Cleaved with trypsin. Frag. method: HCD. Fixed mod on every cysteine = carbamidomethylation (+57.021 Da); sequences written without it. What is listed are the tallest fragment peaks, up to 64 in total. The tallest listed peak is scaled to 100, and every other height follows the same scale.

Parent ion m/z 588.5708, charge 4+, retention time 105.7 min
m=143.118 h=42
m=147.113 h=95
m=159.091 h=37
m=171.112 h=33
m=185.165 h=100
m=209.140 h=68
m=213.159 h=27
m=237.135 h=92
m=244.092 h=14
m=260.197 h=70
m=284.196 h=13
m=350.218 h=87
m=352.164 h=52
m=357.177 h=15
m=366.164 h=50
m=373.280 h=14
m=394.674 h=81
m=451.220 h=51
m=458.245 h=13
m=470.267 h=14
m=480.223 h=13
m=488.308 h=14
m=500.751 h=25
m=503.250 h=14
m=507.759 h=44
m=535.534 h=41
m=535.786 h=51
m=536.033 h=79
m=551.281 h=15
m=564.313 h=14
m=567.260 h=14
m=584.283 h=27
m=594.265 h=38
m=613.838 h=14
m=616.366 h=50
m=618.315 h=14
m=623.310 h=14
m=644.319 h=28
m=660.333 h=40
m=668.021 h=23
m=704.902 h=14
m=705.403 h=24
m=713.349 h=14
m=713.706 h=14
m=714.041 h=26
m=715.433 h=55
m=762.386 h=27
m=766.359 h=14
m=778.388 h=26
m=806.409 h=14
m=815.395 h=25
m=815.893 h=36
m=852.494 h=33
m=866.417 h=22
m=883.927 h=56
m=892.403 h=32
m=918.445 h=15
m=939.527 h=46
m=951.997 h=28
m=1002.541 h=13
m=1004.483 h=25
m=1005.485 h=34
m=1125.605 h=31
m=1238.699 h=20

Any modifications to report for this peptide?
No reportable modification.

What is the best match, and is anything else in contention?
IVHVDNAGHGLLWSHVQDILK - near certain, 99%

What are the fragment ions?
{"a2": 185.165, "y1": 147.113, "int VH": 237.135, "b3": 350.218, "y19(4+) 2nd isotope": 536.033, "y2": 260.197, "int VH-28": 209.140, "y6": 715.433, "int HVD": 352.164, "y19(4+) isotope": 535.786, "y5": 616.366, "y8": 939.527, "int GL-28": 143.118, "y19(4+)": 535.534, "b18(3+)": 660.333, "imm W": 159.091, "int GL": 171.112, "y7": 852.494, "y9": 1125.605, "y17(2+)": 951.997, "b2": 213.159, "y19(3+) isotope": 714.041, "b10(2+)": 500.751, "y12(2+) isotope": 705.403, "y18(3+)": 668.021, "y10": 1238.699, "int QDI": 357.177, "y3": 373.280, "y19(3+)": 713.706, "b5": 564.313, "y12(2+)": 704.902, "b12(2+)": 613.838, "int QD": 244.092, "y8(2+)": 470.267, "y4": 488.308, "b8": 806.409, "int HVQD": 480.223, "int GLL": 284.196}